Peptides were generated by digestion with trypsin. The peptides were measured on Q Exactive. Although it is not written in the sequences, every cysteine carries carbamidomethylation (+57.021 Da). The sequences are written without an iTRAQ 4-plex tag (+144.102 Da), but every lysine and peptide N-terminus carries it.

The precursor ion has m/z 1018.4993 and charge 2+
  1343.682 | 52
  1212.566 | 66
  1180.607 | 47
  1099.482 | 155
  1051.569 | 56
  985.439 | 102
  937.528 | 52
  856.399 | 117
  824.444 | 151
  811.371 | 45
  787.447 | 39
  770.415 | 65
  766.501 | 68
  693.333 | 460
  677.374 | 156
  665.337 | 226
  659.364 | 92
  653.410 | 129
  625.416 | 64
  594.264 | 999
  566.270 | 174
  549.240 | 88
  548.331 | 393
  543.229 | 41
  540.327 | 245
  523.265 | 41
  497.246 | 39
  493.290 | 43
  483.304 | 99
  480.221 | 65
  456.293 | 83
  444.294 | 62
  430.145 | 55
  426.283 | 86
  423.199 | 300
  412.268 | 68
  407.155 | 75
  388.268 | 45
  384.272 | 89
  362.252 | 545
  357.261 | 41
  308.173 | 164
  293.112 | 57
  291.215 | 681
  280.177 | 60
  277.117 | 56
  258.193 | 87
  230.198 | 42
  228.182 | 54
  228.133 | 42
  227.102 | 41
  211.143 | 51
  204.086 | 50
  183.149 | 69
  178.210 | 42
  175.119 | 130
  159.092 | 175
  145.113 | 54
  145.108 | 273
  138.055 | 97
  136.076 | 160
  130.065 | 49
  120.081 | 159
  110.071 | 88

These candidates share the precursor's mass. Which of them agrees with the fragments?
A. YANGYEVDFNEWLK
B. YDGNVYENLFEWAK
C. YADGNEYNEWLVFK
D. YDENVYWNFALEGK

Candidate B, YDGNVYENLFEWAK. b and y ions matched in the spectrum: 2 for A, 18 for B, 2 for C and 3 for D.

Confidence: confident
Identified fragments: y1 at 291.22 | y2 at 362.25 | y3 at 548.33 | y4 at 677.37 | y5 at 824.44 | y6 at 937.53 | y7 at 1051.57 | y8 at 1180.61 | y9 at 1343.68 | b1 at 308.17 | b2 at 423.20 | b3 at 480.22 | b4 at 594.26 | b5 at 693.33 | b6 at 856.40 | b7 at 985.44 | b8 at 1099.48 | b9 at 1212.57 | y4-H2O at 659.36 | a1 at 280.18 | a4 at 566.27 | a5 at 665.34 | int(NL) at 228.13 | int(FE) at 277.12 | int(YE) at 293.11 | int(YEN) at 407.16 | Imm-F at 120.08 | Imm-Y at 136.08 | Imm-W at 159.09 | intact tag at 145.11